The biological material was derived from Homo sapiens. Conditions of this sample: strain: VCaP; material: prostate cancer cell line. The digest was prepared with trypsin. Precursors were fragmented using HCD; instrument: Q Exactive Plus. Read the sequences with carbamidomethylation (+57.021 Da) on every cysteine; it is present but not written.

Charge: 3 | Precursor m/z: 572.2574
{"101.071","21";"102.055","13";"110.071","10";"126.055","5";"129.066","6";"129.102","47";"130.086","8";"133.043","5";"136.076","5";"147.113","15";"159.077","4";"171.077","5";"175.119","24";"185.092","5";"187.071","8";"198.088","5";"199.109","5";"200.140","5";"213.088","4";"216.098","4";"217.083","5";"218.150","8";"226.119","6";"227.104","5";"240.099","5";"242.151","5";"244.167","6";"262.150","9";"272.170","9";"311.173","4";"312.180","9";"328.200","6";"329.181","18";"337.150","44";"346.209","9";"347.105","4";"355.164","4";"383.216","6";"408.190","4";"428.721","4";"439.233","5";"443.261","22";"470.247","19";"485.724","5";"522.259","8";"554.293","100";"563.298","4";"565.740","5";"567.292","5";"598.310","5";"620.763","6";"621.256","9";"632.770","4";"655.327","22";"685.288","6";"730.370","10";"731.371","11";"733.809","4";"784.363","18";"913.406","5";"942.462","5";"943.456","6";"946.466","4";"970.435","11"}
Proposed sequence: QSLQQCGEEGQSAHR
P(correct): 0.99
Alternatives: none close
Modifications: only the fixed ones
Chemical formula: C66H107N25O27S
Intensity explained: 36%
Bonds covered: 12 of 14
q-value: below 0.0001
Protein: Rho family-interacting cell polarization regulator 1 (RIPOR1, Q6ZS17)
Protein's organism: Homo sapiens
Observed mass: 1713.750 Da
Fragment ions: a1 = 101.071 | imm. E = 102.055 | imm. H = 110.071 | imm. C(cam) = 133.043 | y1 = 175.119 | b2-H2O = 198.088 | b2 = 216.098 | b3-H2O = 311.173 | y2 = 312.180 | b3 = 329.181 | internal-CGE = 347.105 | y3 = 383.216 | b4-H2O = 439.233 | y4 = 470.247 | y9^2+ = 485.724 | y10^2+ = 565.740 | b5-H2O = 567.292 | y5 = 598.310 | y11-H2O^2+ = 620.763 | y11-NH3^2+ = 621.256 | y6 = 655.327 | y12-NH3^2+ = 685.288 | y7 = 784.363 | y8 = 913.406 | y9 = 970.435